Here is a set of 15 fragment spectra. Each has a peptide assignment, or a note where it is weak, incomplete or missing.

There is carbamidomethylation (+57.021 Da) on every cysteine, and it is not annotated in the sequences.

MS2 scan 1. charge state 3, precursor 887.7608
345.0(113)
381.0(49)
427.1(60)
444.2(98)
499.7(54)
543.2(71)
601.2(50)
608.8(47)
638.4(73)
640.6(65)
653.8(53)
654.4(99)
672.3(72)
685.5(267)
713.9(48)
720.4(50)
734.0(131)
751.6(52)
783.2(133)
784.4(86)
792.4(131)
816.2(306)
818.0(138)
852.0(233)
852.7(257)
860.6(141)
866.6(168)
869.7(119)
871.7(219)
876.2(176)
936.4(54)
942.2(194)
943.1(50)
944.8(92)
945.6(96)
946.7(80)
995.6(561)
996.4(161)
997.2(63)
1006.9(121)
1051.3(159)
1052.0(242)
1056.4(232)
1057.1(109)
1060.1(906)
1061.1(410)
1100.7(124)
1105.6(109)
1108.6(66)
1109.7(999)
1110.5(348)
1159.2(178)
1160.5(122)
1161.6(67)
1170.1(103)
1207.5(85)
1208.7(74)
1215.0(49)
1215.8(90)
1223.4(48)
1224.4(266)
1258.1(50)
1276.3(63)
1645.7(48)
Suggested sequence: SQEVVETM[Dioxidation]CPVPAAATSNVHM[Oxidation]VKK
Confidence: 80%
Next best: SQEVVETM[Dioxidation]CPVPAAATSNVH[Oxidation]MVKK - 10%
Species: Homo sapiens
Ion assignments, assuming the first:
mz,ion
345.0,b_3
427.1,b_4-NH3
444.2,b_4
543.2,b_5
601.2,y_11^2
654.4,b_6-H2O
672.3,b_6
685.5,y_13^2
783.2,y_15^2
816.2,y_22^3
852.7,b_16^2
871.7,y_7
936.4,b_8
944.8,y_17^2
995.6,y_18^2
1060.1,y_19^2
1100.7,y_20-H2O^2
1109.7,y_20^2
1159.2,y_21^2
1223.4,y_22^2
1258.1,b_23^2

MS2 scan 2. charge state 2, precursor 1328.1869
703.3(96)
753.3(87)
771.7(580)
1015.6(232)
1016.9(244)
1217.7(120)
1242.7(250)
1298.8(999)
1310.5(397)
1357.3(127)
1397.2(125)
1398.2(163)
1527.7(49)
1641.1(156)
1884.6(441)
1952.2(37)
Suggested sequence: [Acetyl]-SMGGAVSAAELLEVGILDEQAVQGLR
Confidence: 35%
Ion assignments:
mz,ion
703.3,b_8
753.3,y_7-H2O
771.7,y_7
1015.6,y_9
1016.9,b_11
1298.8,y_12
1398.2,y_13
1527.7,b_16
1641.1,b_17

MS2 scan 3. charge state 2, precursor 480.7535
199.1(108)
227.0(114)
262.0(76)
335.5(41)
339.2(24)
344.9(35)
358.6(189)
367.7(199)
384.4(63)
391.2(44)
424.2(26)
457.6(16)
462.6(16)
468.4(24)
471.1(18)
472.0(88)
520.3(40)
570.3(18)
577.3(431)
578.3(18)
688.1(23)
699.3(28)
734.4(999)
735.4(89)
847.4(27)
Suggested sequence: unknown

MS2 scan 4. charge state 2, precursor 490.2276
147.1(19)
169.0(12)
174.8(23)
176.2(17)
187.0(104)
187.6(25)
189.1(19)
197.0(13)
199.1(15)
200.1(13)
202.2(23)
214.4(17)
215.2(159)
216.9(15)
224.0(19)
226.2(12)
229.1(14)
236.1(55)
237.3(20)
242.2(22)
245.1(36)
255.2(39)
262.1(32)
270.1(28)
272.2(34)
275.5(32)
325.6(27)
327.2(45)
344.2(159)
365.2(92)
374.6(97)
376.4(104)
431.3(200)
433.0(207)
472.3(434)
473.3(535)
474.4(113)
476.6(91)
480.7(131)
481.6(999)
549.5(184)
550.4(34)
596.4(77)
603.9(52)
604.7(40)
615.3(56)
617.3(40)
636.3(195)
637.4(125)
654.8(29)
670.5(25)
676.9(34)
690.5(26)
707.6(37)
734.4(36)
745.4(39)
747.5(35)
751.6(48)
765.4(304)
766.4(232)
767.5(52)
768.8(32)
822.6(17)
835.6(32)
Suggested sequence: DVESPSW[Trp->Kynurenin]R
Confidence: 90%
Chemical formula: C41H62N12O16; Species: Homo sapiens; Order taken from the database: P5-S6, W7-R8
Ion assignments:
mz,ion
187.0,a_2
215.2,b_2
344.2,b_3
365.2,y_2
431.3,b_4
433.0,y_7^2
481.6,p-H2O^2
549.5,y_4
550.4,y_4 isotope
615.3,b_6
636.3,y_5
747.5,y_6-H2O
765.4,y_6

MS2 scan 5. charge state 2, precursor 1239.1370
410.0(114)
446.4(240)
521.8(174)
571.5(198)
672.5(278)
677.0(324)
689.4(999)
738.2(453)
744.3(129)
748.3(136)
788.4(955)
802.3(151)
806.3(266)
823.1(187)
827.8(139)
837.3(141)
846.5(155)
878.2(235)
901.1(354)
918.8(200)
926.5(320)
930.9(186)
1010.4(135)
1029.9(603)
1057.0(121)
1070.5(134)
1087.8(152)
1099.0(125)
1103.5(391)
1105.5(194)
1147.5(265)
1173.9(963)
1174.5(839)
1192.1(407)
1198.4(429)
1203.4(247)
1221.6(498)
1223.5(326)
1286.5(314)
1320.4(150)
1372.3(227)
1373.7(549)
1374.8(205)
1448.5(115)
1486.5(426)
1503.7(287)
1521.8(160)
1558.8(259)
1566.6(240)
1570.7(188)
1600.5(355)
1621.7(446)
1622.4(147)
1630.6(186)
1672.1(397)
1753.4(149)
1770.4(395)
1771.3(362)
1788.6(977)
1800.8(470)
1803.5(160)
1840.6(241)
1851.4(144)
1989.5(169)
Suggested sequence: VFDW[Oxidation]IEANLSEQQIVSNTLVR
Confidence: 70%
Ion assignments:
mz,ion
677.0,b_5
689.4,y_6
744.3,y_13^2
788.4,y_7
806.3,b_6
901.1,y_16^2 or y_8
1286.5,y_11
1320.4,b_11
1373.7,y_12
1374.8,y_12 isotope
1448.5,b_12
1486.5,y_13
1600.5,y_14
1672.1,y_15
1788.6,b_15
1800.8,y_16

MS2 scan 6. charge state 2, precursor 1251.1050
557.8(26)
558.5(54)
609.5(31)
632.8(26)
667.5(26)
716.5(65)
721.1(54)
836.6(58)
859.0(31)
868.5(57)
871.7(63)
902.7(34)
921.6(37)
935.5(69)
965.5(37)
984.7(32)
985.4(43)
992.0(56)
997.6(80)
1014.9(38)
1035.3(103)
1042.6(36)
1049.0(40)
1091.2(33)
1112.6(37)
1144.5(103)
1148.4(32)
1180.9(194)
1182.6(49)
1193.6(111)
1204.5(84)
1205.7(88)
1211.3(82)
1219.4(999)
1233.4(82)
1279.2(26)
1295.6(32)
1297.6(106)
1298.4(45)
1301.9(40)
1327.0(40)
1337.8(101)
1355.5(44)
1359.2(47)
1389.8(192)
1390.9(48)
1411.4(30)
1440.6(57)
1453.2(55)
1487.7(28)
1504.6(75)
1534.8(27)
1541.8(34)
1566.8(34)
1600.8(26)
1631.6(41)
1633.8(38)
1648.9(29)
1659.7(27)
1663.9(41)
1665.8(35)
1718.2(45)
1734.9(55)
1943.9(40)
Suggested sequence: [Delta:H(2)C(2)]-DGVFLYFEDNAGVIVNNKGEM[Oxidation]K
Confidence: 35%
Ion assignments:
mz,ion
558.5,b_5
836.6,y_7
868.5,b_7
935.5,y_8
997.6,b_8
1112.6,b_9
1180.9,y_21^2
1204.5,y_11
1297.6,b_11
1337.8,b_12-NH3
1389.8,y_13
1390.9,y_13 isotope
1487.7,y_14-NH3
1566.8,b_14
1633.8,y_15
1648.9,b_15-NH3
1665.8,b_15
1943.9,y_17

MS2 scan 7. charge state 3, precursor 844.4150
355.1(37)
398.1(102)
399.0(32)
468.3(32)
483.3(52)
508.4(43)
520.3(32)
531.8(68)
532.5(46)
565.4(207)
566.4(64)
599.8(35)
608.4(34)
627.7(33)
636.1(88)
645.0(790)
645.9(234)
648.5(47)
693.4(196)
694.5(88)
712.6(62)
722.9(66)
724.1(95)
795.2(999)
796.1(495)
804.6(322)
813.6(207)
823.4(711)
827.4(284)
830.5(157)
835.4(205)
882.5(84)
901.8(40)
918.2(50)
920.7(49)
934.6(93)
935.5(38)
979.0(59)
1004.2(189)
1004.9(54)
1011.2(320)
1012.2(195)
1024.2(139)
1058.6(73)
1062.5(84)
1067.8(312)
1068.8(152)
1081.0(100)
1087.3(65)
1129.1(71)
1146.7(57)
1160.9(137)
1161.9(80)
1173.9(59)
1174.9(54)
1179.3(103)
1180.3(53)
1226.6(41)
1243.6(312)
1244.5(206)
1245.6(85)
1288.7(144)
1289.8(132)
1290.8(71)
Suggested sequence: [Delta:H(2)C(2)]-NAGEIGEM[Oxidation]KDGVPEGAQLQGPVHR
Confidence: 75%
Ion assignments:
mz,ion
398.1,b_4
399.0,b_4 isotope
508.4,y_4
565.4,y_5
566.4,y_5 isotope
636.1,y_12-H2O^2
645.0,y_12^2
693.4,y_6
722.9,y_14^2
827.4,b_8-NH3
918.2,y_17^2
934.6,y_8
935.5,y_8 isotope
1011.2,y_19^2
1058.6,y_20-H2O^2
1062.5,y_10
1067.8,y_20^2
1160.9,y_22^2
1179.3,b_23^2
1226.6,b_12-NH3
1243.6,b_12
1244.5,b_12 isotope
1288.7,y_12
1289.8,y_12 isotope

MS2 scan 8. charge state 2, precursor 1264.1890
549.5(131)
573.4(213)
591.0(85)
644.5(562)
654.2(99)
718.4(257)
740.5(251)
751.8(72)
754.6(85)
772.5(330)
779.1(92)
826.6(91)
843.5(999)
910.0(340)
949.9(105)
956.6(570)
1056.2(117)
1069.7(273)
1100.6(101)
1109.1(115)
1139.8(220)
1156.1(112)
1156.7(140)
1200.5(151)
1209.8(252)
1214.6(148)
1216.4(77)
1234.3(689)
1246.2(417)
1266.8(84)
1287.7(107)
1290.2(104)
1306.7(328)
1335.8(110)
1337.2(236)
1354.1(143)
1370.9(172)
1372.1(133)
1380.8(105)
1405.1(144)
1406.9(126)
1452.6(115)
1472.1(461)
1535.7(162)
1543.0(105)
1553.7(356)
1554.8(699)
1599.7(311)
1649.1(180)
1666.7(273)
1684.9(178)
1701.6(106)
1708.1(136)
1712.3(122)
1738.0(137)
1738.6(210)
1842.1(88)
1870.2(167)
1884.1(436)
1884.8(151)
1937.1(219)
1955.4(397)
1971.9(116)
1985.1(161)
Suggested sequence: AGTLTVE[Methyl]ELGATLTSLLAQAQAQAR
Confidence: 55%
Next best: AGTLTVEE[Methyl]LGATLTSLLAQAQAQAR - 35%
Species: Homo sapiens
Ion assignments, assuming the first:
mz,ion
573.4,y_5
644.5,y_6
754.6,y_7-H2O
772.5,y_7
843.5,y_8
956.6,y_9
1069.7,y_10
1139.8,b_12-H2O or y_11-NH3
1156.7,y_11
1200.5,y_23^2
1370.9,y_13
1372.1,y_13 isotope
1472.1,y_14
1543.0,y_15
1599.7,y_16
1684.9,b_17
1738.0,b_18-H2O
1842.1,y_18
1884.1,b_19
1937.1,b_20-H2O
1955.4,b_20
1985.1,y_19

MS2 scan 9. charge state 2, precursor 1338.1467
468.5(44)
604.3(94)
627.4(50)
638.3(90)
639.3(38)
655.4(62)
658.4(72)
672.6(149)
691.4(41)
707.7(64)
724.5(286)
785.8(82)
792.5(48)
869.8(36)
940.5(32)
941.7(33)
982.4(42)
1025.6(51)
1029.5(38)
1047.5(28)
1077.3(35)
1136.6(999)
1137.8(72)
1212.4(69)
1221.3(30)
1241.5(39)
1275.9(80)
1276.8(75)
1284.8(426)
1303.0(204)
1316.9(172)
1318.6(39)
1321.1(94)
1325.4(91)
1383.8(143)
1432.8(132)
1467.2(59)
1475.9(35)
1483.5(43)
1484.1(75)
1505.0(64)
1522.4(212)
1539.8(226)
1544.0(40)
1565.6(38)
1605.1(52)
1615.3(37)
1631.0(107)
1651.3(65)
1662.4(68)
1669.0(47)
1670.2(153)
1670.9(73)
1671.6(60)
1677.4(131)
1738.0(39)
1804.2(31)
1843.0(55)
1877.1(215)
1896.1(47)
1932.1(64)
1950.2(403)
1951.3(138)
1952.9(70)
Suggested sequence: ANNNAAVAPTTCP[Oxidation]LQPVTDPFAFSR
Confidence: 35%
Next best: ANNNAAVAP[Oxidation]TTCPLQPVTDPFAFSR - 5%
Ion assignments, assuming the first:
mz,ion
638.3,b_7-NH3
639.3,b_7-NH3 isotope
655.4,b_7
724.5,y_6
940.5,y_8
1025.6,b_11
1136.6,y_10
1137.8,y_10 isotope
1303.0,y_24^2
1383.8,a_14
1539.8,b_15
1932.1,y_17-H2O
1950.2,y_17
1951.3,y_17 isotope

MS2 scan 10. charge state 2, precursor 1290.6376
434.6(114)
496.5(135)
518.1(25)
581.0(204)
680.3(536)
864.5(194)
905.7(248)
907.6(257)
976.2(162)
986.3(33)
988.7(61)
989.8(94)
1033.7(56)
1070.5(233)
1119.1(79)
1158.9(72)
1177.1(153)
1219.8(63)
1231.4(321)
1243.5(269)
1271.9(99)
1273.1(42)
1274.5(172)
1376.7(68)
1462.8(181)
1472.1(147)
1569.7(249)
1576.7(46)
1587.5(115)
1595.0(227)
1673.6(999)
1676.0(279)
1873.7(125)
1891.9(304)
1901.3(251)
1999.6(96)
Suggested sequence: [Acetyl]-MLM[Oxidation]FVNISPLEENVSESLNSLR
Confidence: 20%
Next best: [Acetyl]-M[Oxidation]LMFVNISPLEENVSESLNSLR - 15%
Ion assignments, assuming the first:
mz,ion
680.3,b_5
905.7,y_8
907.6,b_7
1376.7,y_12
1462.8,b_12
1569.7,y_14-NH3
1576.7,b_13
1673.6,y_15
1676.0,b_14
1891.9,b_16
1901.3,y_17

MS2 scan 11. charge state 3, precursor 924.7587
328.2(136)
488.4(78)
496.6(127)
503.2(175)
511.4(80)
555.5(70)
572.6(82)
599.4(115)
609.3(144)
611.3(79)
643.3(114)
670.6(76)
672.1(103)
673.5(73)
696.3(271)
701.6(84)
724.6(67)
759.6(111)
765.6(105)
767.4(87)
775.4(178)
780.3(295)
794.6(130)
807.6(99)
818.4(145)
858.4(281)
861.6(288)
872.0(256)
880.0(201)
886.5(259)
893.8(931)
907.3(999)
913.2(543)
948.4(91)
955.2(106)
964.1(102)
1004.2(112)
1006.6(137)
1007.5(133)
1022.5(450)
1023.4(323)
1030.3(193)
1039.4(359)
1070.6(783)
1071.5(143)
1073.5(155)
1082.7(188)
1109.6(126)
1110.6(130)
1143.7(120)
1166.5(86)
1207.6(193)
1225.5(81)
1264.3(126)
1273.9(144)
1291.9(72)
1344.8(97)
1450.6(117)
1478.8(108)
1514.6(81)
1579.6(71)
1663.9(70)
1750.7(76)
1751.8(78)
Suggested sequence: KVPYLASSPSTSDGGTDSPGTASPS[Phospho]PTK
Confidence: 75%
Next best: KVPYLASSPSTSDGGTDSPGTAS[Phospho]PSPTK - 10%; KVPYLASSPSTSDGGTDSPGTASPSPT[Phospho]K - 5%
Species: Homo sapiens
Ion assignments, assuming the first:
mz,ion
488.4,b_4
511.4,y_5-H3PO4
555.5,y_11^2
609.3,y_5
696.3,y_6
724.6,b_15^2
759.6,b_7
767.4,y_7
872.0,y_18^2
955.2,y_20-H2O^2
964.1,y_20^2
1022.5,y_10
1023.4,y_10 isotope
1039.4,b_22^2
1073.5,b_23-H2O^2
1082.7,b_23^2
1109.6,y_11
1207.6,y_12-NH3
1663.9,b_17
1750.7,b_18
1751.8,b_18 isotope

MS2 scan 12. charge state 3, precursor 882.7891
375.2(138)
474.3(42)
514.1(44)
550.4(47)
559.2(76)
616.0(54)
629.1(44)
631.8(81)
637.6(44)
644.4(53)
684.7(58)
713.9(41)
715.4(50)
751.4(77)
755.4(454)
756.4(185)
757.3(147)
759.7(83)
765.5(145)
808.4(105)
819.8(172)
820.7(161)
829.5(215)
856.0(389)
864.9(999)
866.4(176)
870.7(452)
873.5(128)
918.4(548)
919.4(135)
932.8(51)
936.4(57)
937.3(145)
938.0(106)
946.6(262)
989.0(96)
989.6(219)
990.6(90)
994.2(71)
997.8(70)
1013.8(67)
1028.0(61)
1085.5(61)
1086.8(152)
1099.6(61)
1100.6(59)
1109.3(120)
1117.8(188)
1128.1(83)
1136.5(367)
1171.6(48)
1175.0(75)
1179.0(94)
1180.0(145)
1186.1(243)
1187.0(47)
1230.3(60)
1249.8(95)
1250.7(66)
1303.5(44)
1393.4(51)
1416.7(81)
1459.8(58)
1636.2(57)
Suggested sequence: KE[Methyl]EENASVIDSAELQAYPALVVEK
Confidence: 25%
Next best: KEE[Methyl]ENASVIDSAELQAYPALVVEK - 25%; KEEE[Methyl]NASVIDSAELQAYPALVVEK - 25%; K[Methyl]EEENASVIDSAELQAYPALVVEK - 5%
Species: Homo sapiens
Ion assignments, assuming the first:
mz,ion
375.2,y_3
474.3,y_4
559.2,y_10^2
616.0,y_11^2
715.4,b_6
755.4,y_7
756.4,y_7 isotope
759.7,y_14^2
765.5,b_14^2
808.4,y_15-NH3^2 or y_15-H2O^2
829.5,b_15^2
856.0,b_16-H2O^2
864.9,b_16^2
873.5,y_16^2 or a_8
918.4,y_8
919.4,y_8 isotope
946.6,b_17^2
989.6,y_9
990.6,y_9 isotope
1099.6,y_10-H2O
1117.8,y_10
1136.5,b_21^2
1186.1,b_22^2
1416.7,b_13

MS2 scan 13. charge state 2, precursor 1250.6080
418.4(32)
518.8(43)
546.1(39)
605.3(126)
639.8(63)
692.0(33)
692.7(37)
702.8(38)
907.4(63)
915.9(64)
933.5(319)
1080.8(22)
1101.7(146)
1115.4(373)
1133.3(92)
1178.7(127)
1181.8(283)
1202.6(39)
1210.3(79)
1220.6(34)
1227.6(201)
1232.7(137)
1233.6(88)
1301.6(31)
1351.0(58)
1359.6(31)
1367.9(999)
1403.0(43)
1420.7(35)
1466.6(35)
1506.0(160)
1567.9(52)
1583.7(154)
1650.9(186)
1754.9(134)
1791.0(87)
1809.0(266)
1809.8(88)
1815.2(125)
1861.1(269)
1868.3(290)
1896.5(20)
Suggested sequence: [Delta:H(2)C(2)]-M[Oxidation]SGDLSSNVTVSVTSSTISSNVASK
Confidence: 30%
Ion assignments:
mz,ion
605.3,y_6 or a_6
692.7,y_7
933.5,b_9
1080.8,y_11
1115.4,b_11-H2O
1181.8,y_12
1202.6,b_12-H2O
1220.6,b_12
1301.6,b_13-H2O
1351.0,y_14-NH3
1367.9,y_14
1403.0,b_14-H2O
1420.7,b_14
1567.9,y_16
1791.0,b_18-H2O
1809.0,b_18
1868.3,y_19

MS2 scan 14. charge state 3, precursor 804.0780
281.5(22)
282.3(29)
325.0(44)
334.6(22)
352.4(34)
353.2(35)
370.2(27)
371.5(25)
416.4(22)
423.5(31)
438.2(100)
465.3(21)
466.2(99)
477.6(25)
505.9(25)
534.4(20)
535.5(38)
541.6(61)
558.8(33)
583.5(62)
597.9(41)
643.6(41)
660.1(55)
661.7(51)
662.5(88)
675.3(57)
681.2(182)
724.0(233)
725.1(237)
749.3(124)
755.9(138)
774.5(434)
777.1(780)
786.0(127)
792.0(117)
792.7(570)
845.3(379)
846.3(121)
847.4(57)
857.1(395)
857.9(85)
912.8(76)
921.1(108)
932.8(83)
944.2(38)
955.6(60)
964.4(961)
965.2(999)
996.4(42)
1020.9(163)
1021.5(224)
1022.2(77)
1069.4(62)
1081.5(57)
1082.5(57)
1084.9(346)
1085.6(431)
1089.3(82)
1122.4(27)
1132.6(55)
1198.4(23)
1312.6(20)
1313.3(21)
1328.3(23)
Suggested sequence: QIGAISQGM[Oxidation]SVQLHVPYSE[Methyl]HAK
Confidence: 75%
Ion assignments:
mz,ion
353.2,b_4-NH3
370.2,b_4
465.3,b_5-H2O
466.2,b_5-NH3
597.9,y_10^2
681.2,y_18^3 or b_7-NH3
724.0,y_20^3
725.1,b_14-H2O^2
774.5,b_15-H2O^2
845.3,y_7
846.3,y_7 isotope
857.1,y_15^2
921.1,y_16^2
964.4,y_17^2
1021.5,y_18^2
1081.5,y_9
1084.9,y_20^2

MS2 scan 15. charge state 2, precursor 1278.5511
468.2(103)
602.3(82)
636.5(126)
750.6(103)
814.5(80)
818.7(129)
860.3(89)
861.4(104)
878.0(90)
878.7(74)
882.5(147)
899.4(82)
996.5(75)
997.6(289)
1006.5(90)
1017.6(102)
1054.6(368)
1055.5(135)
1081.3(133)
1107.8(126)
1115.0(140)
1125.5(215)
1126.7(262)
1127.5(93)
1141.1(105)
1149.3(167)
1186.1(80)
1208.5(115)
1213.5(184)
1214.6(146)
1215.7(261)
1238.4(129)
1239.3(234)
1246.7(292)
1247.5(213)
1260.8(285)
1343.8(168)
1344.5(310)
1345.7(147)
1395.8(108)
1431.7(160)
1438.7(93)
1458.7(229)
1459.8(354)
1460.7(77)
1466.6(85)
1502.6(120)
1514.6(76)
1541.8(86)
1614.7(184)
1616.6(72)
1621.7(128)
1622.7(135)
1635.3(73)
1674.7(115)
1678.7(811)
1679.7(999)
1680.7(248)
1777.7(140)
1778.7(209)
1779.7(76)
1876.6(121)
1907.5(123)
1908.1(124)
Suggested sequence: IMQSSSEVGYDAM[Dioxidation]AGDFVNM[Oxidation]VEK
Confidence: 20%
Next best: IM[Dioxidation]QSSSEVGYDAMAGDFVNM[Oxidation]VEK - 15%
Ion assignments, assuming the first:
mz,ion
636.5,y_5
882.5,y_7
996.5,y_18-H2O^2
997.6,y_8
1054.6,y_9
1055.5,y_9 isotope
1125.5,y_10
1431.7,b_13
1502.6,b_14
1674.7,b_16

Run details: Source species: Homo sapiens. enzyme=trypsin. Low-resolution MS/MS; allow 0.5 m/z on fragment masses.